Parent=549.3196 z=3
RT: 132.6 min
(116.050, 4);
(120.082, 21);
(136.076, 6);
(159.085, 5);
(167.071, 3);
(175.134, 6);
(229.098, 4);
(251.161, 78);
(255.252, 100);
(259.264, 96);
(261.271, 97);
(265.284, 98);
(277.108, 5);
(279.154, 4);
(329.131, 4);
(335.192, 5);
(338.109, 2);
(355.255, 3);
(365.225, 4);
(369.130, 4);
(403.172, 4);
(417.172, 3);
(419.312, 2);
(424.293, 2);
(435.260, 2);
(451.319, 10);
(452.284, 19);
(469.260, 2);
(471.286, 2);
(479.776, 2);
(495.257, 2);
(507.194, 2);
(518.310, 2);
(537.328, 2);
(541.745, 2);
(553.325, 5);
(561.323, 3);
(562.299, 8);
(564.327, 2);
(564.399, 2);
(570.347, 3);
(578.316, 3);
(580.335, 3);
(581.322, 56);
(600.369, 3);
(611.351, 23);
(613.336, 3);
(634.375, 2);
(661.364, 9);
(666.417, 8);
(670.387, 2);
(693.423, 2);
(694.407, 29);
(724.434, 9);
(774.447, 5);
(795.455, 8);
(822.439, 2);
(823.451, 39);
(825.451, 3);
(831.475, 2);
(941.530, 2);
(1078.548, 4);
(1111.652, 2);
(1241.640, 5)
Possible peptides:
#1 [TMTpro]-FEIEVLC[Carbamidomethyl]K[TMTpro] | confident, 99%
PTMs: a TMTpro tag on the N-terminus, carbamidomethylation on C7 and a TMTpro tag on K8
Molecular formula: C63[13C]14H126N12[15N]4O20S
Calculated mass: 1644.9406 Da
Precursor mass error: -2.2 ppm
Neutral mass: 1644.937 Da
Order not shown by the fragments: none
Ion assignments: 451.32 y1 | 611.35 y2 | 724.43 y3 | 452.28 b1 | 581.32 b2 | 694.41 b3 | 823.45 b4 | 424.29 a1 | 553.33 a2 | 666.42 a3 | 795.46 a4 | 120.08 imm(F)

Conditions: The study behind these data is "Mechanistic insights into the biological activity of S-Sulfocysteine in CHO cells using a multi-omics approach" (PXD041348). Source organism: Cricetulus griseus. Sample conditions: run type: fraction series; strain: CHO-K1 GS; material: cells; extract: tryptic peptides, high pH reversed-phase fraction; fraction: fraction 3. Proteins were proteolysed with trypsin. Spectra from timsTOF Pro.